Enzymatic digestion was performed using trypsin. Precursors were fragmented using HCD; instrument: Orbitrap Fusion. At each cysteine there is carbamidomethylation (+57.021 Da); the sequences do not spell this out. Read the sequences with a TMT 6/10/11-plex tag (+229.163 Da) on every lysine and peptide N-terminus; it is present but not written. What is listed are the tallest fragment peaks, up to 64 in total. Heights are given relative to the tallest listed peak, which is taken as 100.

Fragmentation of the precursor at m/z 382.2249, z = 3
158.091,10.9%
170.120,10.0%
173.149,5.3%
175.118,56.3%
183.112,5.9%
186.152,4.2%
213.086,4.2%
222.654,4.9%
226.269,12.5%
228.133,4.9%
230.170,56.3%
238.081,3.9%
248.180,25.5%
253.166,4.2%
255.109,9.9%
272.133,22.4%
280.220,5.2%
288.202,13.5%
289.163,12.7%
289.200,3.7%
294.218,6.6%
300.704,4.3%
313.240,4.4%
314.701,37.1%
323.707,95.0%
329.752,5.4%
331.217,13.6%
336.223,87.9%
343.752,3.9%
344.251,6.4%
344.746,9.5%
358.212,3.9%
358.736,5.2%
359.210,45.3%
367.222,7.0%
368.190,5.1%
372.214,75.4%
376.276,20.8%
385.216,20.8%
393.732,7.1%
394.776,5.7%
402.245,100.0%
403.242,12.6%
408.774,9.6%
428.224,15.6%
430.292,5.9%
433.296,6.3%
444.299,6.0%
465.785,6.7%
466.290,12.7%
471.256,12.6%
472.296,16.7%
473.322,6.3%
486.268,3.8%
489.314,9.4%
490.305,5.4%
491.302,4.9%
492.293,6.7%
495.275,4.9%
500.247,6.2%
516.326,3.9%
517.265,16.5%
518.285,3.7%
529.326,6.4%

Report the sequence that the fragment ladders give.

The precursor ion (m/z 382.2249, charge 3+) has a neutral mass of 1143.653 Da.

Take water plus a proton (19.018) as the start and read the y series from the C-terminus:
y1 175.118: +156.100 = R
y2 289.163: +114.045 = N
y3 402.245: +113.082 = L/I
y4 517.265: +115.020 = D
Intact peptide (MH+) less the final y ion: 627.40 = a gap, not read here

The b ions, taken from the N-terminus, build up from a proton (1.007):
b1 359.210: +358.203 = E with the terminal +229.16
b2 472.296: +113.086 = L/I

Given the precursor mass, the b ion at 472.296 and the y ion at 517.265 break bonds that are 156.11 apart: R

So the match is EIRDINR, and its mass works out to 1143.656 Da. These steps cannot tell L from I.

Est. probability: 98%
Fragment assignments: y1 at 175.118; y2 at 289.163; y3 at 402.245; y4 at 517.265; y6++ at 393.732; b1 at 359.210; b2 at 472.296; b3++ at 314.701; b4++ at 372.214; y1-NH3 at 158.091; y2-NH3 at 272.133; y3-NH3 at 385.216; y4-NH3 at 500.247; a1 at 331.217; a2 at 444.299; internal IN at 228.133; whole tag at 230.170